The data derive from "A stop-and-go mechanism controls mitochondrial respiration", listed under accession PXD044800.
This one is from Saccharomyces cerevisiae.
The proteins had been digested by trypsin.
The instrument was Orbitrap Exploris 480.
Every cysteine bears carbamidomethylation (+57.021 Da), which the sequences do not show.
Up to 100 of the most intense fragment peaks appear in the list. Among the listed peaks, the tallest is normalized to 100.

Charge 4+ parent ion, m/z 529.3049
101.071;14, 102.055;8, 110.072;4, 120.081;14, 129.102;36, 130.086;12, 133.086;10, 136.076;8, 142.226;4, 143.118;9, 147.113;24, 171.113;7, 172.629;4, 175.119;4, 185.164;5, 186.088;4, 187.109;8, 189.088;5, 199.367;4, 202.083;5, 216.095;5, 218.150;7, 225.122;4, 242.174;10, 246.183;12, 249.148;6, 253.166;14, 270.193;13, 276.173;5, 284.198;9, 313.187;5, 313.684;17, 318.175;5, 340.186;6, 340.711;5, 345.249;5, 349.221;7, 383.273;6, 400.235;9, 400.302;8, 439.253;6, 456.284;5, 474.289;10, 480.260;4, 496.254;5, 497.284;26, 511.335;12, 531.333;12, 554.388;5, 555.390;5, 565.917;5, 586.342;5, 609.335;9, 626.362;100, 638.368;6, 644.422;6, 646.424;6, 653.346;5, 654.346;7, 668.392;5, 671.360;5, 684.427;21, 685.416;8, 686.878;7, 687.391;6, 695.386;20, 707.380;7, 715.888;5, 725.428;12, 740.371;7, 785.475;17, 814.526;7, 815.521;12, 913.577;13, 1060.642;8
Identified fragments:
- imm(Q), 101.071
- imm(E), 102.055
- imm(F), 120.081
- y1-H2O, 129.102
- y1-NH3, 130.086
- y1, 147.113
- internal-NS, 202.083
- y2, 246.183
- b2-NH3, 253.166
- b2, 270.193
- b5^2+, 313.684
- internal-PIE, 340.186
- y3, 345.249
- b3, 383.273
- internal-PIEV, 439.253
- y4-H2O, 456.284
- y4, 474.289
- b4, 511.335
- y10-NH3^2+, 586.342
- b5-NH3, 609.335
- b5, 626.362
- y11^2+, 638.368
- y6, 684.427
- y12-NH3^2+, 686.878
- y12^2+, 695.386
- b12-NH3^2+, 707.380
- b12^2+, 715.888
- b6, 725.428
- y7, 785.475
- y8, 913.577
- y9, 1060.642
Sequences that fit: {"IRLQDVNSQFKTPIEVVK": "99%"}
Modifications: none
Matched intensity: 60%
Source protein: Mitochondrial 2-oxodicarboxylate carrier 1 (ODC1, Q03028)
Protein's organism: Saccharomyces cerevisiae
Neutral mass: 2113.190 Da
Order not shown by the fragments: I1-R2, S8-Q9, P13-I14